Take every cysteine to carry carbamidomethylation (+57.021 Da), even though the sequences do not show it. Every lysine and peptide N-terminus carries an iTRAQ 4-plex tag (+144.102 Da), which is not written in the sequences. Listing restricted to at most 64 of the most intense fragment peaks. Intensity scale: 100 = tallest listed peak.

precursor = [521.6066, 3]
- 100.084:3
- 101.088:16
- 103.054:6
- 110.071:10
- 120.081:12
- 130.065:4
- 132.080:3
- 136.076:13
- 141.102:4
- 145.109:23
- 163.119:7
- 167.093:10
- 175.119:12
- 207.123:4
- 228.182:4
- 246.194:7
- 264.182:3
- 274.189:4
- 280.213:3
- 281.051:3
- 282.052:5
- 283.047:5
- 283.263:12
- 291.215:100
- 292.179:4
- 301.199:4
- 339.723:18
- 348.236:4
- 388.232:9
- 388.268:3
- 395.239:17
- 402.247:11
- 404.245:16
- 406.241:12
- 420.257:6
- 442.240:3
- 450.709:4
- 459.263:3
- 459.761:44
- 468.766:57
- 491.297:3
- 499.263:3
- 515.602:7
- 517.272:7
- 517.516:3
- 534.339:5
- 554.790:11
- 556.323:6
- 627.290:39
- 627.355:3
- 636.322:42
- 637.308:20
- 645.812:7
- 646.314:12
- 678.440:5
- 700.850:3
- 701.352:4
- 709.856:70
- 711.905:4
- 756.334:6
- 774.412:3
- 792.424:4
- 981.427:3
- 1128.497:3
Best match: FYGDEEKDK
Match probability: 99%
Competing matches: none found
Mods: only the fixed ones
Monoisotopic mass: 1561.7990 Da
Precursor mass error: -0.6 ppm
Backbone bonds with an ion: 7 of 8
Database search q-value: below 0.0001
Neutral mass: 1561.798 Da
Matched peaks:
  120.081 F immonium
  136.076 Y immonium
  145.109 cleaved tag
  264.182 a1
  274.189 y1-NH3
  291.215 y1
  292.179 b1
  339.723 y3 2+
  388.232 y2-H2O
  395.239 y4-H2O 2+
  402.247 EK internal
  404.245 y4 2+
  406.241 y2
  459.761 y5-H2O 2+
  468.766 y5 2+
  515.602 precursor-H2O 3+
  517.272 y6-H2O 2+
  554.790 y7 2+
  627.290 b4
  636.322 y8 2+
  646.314 DEEK internal
  678.440 y3
  756.334 b5

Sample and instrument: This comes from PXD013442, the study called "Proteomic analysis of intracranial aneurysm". The biological source of the sample is Homo sapiens. Sample details: material: brain vessel tissue; groups in itraq mix: control and three intracranial aneurysm subgroups (pooled). Digestion was done with trypsin. How were the spectra acquired? On LTQ Orbitrap, using HCD.